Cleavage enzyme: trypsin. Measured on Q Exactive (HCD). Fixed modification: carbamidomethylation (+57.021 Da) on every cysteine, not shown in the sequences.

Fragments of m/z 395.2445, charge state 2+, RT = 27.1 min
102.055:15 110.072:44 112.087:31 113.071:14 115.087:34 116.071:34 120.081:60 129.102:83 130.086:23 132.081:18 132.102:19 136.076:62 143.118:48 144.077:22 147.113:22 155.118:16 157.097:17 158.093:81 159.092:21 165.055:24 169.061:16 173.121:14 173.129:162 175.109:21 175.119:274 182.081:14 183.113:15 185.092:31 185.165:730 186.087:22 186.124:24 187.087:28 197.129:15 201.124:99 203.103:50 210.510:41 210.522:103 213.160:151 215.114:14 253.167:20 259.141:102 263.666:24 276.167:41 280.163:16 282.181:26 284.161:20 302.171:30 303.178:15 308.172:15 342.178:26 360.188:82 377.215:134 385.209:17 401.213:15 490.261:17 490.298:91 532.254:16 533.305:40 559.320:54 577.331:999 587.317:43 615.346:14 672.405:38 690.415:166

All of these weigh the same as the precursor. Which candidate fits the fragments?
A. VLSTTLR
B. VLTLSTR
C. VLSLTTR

Chosen: C (VLSLTTR). Totals of matched b and y ions: 5 for A, 5 for B and 7 for C.

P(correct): 99%
Peak assignments: 577.33 is y5; 185.17 is a2; 175.12 is y1; 690.42 is y6; 173.13 is internal-LS-CO; 213.16 is b2; 377.22 is y3; 259.14 is y2-NH3; 201.12 is internal-LS; 490.30 is y4; 360.19 is y3-NH3; 158.09 is y1-NH3; 559.32 is y5-H2O; 203.10 is internal-TT; 276.17 is y2; 672.41 is y6-H2O; 112.09 is Imm-R-NH3; 185.09 is internal-TT-H2O; 302.17 is internal-SLT; 282.18 is b3-H2O; 175.11 is internal-TT-CO; 284.16 is internal-SLT-H2O; 280.16 is y5-H2O++; 183.11 is internal-LS-H2O